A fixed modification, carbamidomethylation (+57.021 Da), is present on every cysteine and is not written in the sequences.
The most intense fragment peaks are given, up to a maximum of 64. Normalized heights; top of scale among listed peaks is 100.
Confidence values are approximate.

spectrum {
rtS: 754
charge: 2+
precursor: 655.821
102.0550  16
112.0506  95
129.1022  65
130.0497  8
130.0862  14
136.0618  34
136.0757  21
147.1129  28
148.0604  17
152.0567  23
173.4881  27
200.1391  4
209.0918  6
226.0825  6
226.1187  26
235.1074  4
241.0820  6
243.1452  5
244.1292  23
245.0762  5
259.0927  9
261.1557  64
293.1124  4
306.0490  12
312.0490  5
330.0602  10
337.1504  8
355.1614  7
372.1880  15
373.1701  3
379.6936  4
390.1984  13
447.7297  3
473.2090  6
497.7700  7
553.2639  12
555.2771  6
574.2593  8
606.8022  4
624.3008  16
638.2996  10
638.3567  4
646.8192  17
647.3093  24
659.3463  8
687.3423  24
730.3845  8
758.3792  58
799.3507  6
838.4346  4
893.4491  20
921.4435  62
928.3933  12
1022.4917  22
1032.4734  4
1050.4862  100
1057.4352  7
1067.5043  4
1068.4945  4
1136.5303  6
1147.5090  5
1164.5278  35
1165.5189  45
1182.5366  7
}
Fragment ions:
| m/z | ion |
|---|---|
| 147.11 | y1 +K |
| 261.16 | y2 +N |
| 390.20 | y3 +E |
| 553.26 | y4 +Y |
| 624.30 | y5 +A |
| 838.43 | y7 +TI |
| 497.77 | y8²⁺ +R |
| 473.21 | b5 |
| 574.26 | b6 +T |
| 687.34 | b7 +I |
| 758.38 | b8 +A |
| 379.69 | b8²⁺ |
| 921.44 | b9 +Y |
| 1050.49 | b10 +E |
| 1164.53 | b11 +N |
| 129.10 | y1-H2O |
| 130.09 | y1-NH3 |
| 243.15 | y2-H2O |
| 244.13 | y2-NH3 |
| 372.19 | y3-H2O |
| 373.17 | y3-NH3 |
| 1032.47 | b10-H2O |
| 1147.51 | b11-NH3 |
| 659.35 | a7 |
| 730.38 | a8 |
| 893.45 | a9 |
| 1022.49 | a10 |
| 1136.53 | a11 |
| 646.82 | precursor-H2O²⁺ |
| 647.31 | precursor-NH3²⁺ |
| 235.11 | int AY |
| 293.11 | int YE |
| 102.06 | imm(E) |
| 136.08 | imm(Y) |
Peptide candidates: {"GGSDRTIAYENK": "99%"}
Chemical formula: C54H87N17O21; Monoisotopic mass: 1309.6262 Da; Bond coverage: 8 of 11; Source protein: Galectin-3-binding protein (LGALS3BP, Q08380); Protein positions: 510-521; Species: Homo sapiens; Peptide ends: one end was not made by the enzyme

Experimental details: Sample: Homo sapiens. Sample conditions: strain: SH-SY5Y; material: conditioned culture medium (secretome); genotype: wild type; medium: serum-free RPMI. The digest was prepared with trypsin. These are HCD spectra acquired on Orbitrap Fusion.